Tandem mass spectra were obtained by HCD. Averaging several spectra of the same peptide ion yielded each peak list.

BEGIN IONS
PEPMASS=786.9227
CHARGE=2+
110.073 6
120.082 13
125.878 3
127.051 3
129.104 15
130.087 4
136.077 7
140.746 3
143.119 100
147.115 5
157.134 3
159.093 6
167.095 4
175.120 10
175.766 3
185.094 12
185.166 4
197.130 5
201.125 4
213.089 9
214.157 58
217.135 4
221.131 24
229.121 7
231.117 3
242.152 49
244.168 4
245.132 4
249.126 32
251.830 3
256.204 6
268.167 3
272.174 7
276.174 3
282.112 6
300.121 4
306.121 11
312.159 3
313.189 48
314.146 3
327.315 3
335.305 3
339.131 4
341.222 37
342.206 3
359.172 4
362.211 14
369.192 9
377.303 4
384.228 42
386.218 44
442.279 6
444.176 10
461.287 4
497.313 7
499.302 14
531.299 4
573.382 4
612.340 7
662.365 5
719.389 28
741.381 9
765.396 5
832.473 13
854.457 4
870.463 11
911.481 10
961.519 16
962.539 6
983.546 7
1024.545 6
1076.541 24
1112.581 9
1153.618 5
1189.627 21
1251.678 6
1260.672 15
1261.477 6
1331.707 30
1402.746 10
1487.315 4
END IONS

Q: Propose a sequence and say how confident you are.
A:
- (cam)-IAAALDELGYIPNR (prob. 0.99)

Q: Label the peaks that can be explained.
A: 136.077 is Y immonium, 143.119 is a1, 175.120 is y1, 201.125 is int(LD-CO), 214.157 is a2, 229.121 is int(LD), 242.152 is b2, 313.189 is b3, 369.192 is y3-NH3, 384.228 is b4, 386.218 is y3, 497.313 is b5, 499.302 is y4, 612.340 is b6, 662.365 is y5, 719.389 is y6, 741.381 is b7, 832.473 is y7, 911.481 is b9, 961.519 is y8, 1076.541 is y9, 1189.627 is y10, 1260.672 is y11, 1331.707 is y12, 1402.746 is y13

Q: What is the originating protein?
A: HTH-type transcriptional regulator GntR (gntR, P0ACP5), residues 40 to 53.

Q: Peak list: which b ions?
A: b2, b3, b4, b5, b6, b7 and b9.

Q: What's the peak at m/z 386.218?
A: Peak at m/z 386.218, assigned y3: the last 3 residues (PNR), charge 1+.